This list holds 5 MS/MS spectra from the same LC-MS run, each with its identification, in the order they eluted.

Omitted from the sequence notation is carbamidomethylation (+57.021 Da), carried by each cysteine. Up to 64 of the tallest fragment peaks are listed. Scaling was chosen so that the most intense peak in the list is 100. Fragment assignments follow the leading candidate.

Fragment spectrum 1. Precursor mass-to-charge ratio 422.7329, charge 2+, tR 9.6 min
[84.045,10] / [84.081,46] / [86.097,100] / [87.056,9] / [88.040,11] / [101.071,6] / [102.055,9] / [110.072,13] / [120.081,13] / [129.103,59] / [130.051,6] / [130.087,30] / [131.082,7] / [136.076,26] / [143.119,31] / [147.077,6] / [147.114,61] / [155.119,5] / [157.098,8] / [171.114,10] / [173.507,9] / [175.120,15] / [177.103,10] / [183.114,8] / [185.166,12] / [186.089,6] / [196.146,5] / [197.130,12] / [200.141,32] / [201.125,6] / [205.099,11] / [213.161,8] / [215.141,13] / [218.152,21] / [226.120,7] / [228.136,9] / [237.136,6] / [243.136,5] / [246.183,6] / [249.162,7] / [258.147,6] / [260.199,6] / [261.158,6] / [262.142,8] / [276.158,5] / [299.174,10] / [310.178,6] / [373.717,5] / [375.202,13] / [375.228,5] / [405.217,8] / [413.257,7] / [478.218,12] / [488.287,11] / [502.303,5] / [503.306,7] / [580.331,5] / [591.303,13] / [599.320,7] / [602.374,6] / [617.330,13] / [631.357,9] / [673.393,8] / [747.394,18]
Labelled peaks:
84.045 → immonium E-H2O
84.081 → immonium K-NH3
86.097 → immonium L/I
87.056 → a1+
102.055 → immonium E
129.103 → y1-H2O+
130.087 → y1-NH3+
147.114 → y1+
200.141 → a2+
228.136 → b2+
261.158 → y2+
375.202 → y4+
488.287 → y5+
599.320 → y6-H2O+
617.330 → y6+
Leading candidate: NLELGGNK
How sure: secure, 98%

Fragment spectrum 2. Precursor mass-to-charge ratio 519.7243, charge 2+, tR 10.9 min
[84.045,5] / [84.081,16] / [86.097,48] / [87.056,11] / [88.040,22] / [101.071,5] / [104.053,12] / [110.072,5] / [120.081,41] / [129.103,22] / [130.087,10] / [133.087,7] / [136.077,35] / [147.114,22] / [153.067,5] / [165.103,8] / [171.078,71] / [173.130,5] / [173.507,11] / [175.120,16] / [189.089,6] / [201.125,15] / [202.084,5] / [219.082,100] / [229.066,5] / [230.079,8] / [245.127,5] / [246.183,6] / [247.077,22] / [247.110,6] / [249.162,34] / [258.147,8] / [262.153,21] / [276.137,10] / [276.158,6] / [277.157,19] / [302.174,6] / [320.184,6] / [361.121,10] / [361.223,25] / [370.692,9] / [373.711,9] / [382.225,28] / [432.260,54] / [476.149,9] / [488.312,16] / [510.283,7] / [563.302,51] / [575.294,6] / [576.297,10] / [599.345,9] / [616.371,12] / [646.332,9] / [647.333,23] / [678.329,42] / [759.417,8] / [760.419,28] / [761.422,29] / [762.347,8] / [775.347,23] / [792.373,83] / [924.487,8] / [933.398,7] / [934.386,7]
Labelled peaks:
87.056 → immonium N
88.040 → a1+
104.053 → immonium M
175.120 → y1+
202.084 → internal ND-CO
219.082 → a2+
229.066 → b2-H2O+
230.079 → internal ND
245.127 → y2-NH3+
247.077 → b2+
258.147 → internal AVS
262.153 → y2+
361.121 → b3+
361.223 → y3+
432.260 → y4+
476.149 → b4+
563.302 → y5+
678.329 → y6+
775.347 → y7-NH3+
792.373 → y7+
Leading candidate: DMNDMAVSR
How sure: secure, 99%

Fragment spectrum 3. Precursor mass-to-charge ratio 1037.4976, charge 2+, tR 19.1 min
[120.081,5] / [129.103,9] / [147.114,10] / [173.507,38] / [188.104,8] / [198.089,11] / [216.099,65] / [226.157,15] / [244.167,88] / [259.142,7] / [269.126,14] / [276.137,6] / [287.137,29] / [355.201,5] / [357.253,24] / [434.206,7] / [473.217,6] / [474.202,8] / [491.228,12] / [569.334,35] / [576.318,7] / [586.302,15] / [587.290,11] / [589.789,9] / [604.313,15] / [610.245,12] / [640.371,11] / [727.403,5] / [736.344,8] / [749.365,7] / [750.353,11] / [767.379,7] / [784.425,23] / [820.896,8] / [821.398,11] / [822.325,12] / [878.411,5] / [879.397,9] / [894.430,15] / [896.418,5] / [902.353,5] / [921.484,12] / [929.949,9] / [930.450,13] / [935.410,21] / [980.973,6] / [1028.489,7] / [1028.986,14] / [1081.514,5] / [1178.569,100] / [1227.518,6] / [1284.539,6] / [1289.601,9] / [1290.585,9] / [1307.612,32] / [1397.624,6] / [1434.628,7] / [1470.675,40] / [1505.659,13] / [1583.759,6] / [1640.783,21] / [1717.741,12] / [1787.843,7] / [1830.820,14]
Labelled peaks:
120.081 → immonium F
129.103 → y1-H2O+
147.114 → y1+
188.104 → a2+
198.089 → b2-H2O+
216.099 → b2+
226.157 → y2-H2O+
244.167 → y2+
259.142 → a3+
269.126 → b3-H2O+
276.137 → internal AFG
287.137 → b3+
357.253 → y3+
434.206 → b4+
473.217 → b5-H2O+
474.202 → b5-NH3+
491.228 → b5+
569.334 → y5+
576.318 → a6+
586.302 → b6-H2O+
587.290 → b6-NH3+
589.789 → y11++
604.313 → b6+
610.245 → internal PCHGSA
640.371 → y6+
727.403 → y7+
749.365 → b7-H2O+
750.353 → b7-NH3+
767.379 → b7+
784.425 → y8+
820.896 → y15++
821.398 → y15++ M+1
878.411 → b8-H2O+
879.397 → b8-NH3+
894.430 → y16++
896.418 → b8+
921.484 → y9+
929.949 → y17++
930.450 → y17++ M+1
1028.489 → prec-H2O++
1028.986 → prec-NH3++
1081.514 → y10+
1178.569 → y11+
1289.601 → y12-H2O+
1290.585 → y12-NH3+
1307.612 → y12+
1434.628 → b13+
1470.675 → y13+
1505.659 → b14+
1583.759 → y14+
1640.783 → y15+
1717.741 → b16+
1787.843 → y16+
1830.820 → b17+
Leading candidate: NTAFGLYEPCHGSAPDLPK
How sure: secure, 99%

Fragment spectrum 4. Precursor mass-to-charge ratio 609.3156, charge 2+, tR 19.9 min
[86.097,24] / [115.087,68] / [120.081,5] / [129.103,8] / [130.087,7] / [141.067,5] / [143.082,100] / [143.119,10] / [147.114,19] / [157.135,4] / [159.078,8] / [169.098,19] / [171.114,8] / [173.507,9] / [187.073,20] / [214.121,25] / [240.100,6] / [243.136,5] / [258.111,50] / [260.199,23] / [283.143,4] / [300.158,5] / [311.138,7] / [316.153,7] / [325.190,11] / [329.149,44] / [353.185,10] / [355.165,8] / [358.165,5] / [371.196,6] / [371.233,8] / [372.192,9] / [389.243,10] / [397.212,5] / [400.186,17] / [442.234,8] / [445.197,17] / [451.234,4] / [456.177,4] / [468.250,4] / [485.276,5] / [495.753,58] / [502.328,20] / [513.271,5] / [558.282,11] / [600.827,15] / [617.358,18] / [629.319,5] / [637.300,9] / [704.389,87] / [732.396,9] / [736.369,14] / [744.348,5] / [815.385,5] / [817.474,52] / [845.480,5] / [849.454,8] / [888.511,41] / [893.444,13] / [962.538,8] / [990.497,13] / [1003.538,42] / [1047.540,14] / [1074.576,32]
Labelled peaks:
86.097 → immonium L/I
120.081 → immonium F
129.103 → y1-H2O+
130.087 → y1-NH3+
147.114 → y1+
325.190 → b4+
495.753 → y9++
893.444 → y8+
990.497 → y9+
Leading candidate: GGLPGADDLFQK
How sure: probable, 85%

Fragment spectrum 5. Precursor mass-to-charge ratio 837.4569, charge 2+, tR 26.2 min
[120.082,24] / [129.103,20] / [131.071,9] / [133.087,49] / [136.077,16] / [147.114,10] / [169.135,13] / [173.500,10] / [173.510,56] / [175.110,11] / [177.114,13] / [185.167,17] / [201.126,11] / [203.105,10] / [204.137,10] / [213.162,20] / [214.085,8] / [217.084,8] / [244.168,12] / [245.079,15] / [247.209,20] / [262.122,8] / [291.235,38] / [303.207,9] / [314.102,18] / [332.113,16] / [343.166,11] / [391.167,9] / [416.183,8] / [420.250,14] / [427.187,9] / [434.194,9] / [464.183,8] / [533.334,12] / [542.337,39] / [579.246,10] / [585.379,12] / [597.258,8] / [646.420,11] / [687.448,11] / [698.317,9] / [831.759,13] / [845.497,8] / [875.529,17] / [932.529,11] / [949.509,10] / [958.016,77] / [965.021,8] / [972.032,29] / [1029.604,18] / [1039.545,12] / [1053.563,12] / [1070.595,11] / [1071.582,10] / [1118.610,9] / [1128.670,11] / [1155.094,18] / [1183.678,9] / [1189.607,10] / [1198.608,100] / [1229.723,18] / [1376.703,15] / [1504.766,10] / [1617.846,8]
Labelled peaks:
129.103 → y1-H2O+
147.114 → y1+
204.137 → y2+
217.084 → a2+
245.079 → b2+
303.207 → y3+
314.102 → b3-H2O+
332.113 → b3+
427.187 → b4-H2O+
687.448 → y7+
1029.604 → y10+
1128.670 → y11+
1229.723 → y12+
Leading candidate: DESLTVDNLSIAIVGK
How sure: probable, 90%

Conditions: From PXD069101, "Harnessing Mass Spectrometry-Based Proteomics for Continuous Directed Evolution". The sample comes from Saccharomyces cerevisiae. Freeze-dried yeast cells lysed in SDS buffer with heat and sonication, SP3 trypsin digestion; nanoflow C18 reversed-phase LC (26 min gradient) on Orbitrap Fusion, DDA, label-free (MaxQuant LFQ). The proteins were cleaved with trypsin. The method of fragmentation was HCD.